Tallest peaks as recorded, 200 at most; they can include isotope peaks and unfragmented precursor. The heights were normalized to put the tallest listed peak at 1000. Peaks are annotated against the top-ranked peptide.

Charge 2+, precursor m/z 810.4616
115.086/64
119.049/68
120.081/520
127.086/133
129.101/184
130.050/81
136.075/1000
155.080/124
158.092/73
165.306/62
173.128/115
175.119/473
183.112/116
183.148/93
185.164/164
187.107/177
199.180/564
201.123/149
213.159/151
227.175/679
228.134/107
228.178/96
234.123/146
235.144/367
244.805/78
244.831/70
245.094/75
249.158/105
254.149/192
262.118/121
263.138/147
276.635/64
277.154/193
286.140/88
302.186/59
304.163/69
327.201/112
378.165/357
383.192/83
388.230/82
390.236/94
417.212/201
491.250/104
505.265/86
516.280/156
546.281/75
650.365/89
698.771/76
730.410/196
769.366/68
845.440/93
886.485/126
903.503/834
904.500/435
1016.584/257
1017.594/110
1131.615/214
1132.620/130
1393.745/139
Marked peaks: 175.119 = y1; 388.230 = y3; 650.365 = y5; 903.503 = y8; 1016.584 = y9; 1131.615 = y10; 1393.745 = y12; 227.175 = b2; 390.236 = b3; 158.092 = y1-NH3; 886.485 = y8-NH3; 199.180 = a2; 127.086 = PG-CO internal; 155.080 = PG internal; 235.144 = YV-CO internal; 249.158 = LY-CO internal; 254.149 = PGV internal; 263.138 = YV internal; 277.154 = LY internal; 378.165 = YVD internal; 383.192 = DLPG internal; 417.212 = PGVY internal; 491.250 = LYVD internal; 516.280 = PGVYV internal; 136.075 = immonium Y; 228.178 = b2 13C; 904.500 = y8 13C; 1017.594 = y9 13C; 1132.620 = y10 13C
Proposed sequence: ILYVDLPGVYVVNR (very high)
Modifications: none; Calculated monoisotopic mass: 1618.9083 Da; Share of listed intensity explained: 68%; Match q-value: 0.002; Precursor neutral mass: 1618.909 Da; Order not fixed by the main ion series: P7-V9, Y10-V11, V12-N13

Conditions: Protein digestion was performed with trypsin. Fragmented by HCD.